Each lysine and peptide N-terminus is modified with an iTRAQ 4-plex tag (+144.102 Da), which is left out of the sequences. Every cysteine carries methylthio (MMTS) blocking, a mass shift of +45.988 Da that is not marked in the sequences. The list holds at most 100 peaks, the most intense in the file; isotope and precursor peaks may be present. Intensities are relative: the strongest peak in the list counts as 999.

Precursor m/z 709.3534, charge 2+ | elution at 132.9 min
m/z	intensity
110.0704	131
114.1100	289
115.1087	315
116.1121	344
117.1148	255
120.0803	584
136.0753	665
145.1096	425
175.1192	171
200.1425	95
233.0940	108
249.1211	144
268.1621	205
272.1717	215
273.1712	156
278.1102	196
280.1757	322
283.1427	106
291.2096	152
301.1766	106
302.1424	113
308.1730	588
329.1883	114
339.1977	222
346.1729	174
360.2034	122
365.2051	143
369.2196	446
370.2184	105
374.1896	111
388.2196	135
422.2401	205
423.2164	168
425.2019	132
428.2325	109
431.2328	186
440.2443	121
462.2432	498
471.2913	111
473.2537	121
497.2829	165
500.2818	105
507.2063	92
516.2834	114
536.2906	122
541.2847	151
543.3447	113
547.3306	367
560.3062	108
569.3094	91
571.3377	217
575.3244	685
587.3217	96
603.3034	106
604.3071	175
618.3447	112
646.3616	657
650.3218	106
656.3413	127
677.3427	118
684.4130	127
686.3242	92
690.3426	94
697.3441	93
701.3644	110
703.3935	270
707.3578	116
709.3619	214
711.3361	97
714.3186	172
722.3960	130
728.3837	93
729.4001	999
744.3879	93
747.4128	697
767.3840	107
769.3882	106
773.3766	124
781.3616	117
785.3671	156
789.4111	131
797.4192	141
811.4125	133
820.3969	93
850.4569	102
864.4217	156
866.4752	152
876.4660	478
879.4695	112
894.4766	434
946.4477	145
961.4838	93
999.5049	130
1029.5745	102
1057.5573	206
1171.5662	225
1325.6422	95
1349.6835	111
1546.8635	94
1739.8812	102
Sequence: YPGLATFYNLD, 0.99
Mods: only the fixed ones; Calculated monoisotopic mass: 1416.7047 Da; Precursor error: -8.8 ppm; Matched intensity: 48%; Bonds covered: 8 of 10; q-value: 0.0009; Protein: Enolase (eno, B5EPM7); Protein positions: 416-426; Taxon: Acidithiobacillus ferrooxidans; Neutral mass: 1416.692 Da; Order taken from the database: P2-G3, L10-D11
Peak assignments: b6-18 = 729.40, b6 = 747.41, b4 = 575.32, imm. Y = 136.08, b5 = 646.36, b1 = 308.17, imm. F = 120.08, b3 = 462.24, b7-18 = 876.47, b7 = 894.48, whole tag = 145.11, a4 = 547.33, reporter = 116.11, a1 = 280.18, reporter = 115.11, reporter = 114.11, reporter = 117.11, b9 = 1171.57, internal-PGLA = 339.20, b8 = 1057.56, internal-PGL = 268.16, internal-PGLAT = 440.24, y4-17 = 507.21

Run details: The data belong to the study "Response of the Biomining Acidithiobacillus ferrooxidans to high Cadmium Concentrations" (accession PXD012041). Source species: Acidithiobacillus ferrooxidans ATCC 53993. Sample details: strain: ATCC 53993; material: cells; itraq mix: control (114), adapted to 100 mM CdSO4 (115), 60 min shock in 75 mM CdSO4 (116). The protease used was trypsin. Run on TripleTOF 5600.